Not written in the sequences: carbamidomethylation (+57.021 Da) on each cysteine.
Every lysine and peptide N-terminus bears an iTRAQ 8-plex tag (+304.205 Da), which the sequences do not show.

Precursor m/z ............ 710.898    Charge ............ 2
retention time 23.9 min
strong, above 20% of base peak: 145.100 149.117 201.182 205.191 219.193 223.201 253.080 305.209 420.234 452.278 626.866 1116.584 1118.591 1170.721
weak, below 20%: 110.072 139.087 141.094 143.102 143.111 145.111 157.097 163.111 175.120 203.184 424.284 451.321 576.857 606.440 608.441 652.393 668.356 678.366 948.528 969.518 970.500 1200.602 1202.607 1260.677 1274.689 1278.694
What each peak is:
424.284	a1
451.321	y1
452.278	b1
652.393	y4
668.356	b3
969.518	y7
Candidate: FSETGSGK
Reliability: 55%
Measured neutral mass: 1419.781 Da

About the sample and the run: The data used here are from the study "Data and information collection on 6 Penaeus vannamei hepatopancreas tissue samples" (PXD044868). The sample material stems from Penaeus vannamei. The sample was digested using trypsin. Spectra were acquired on Q Exactive HF.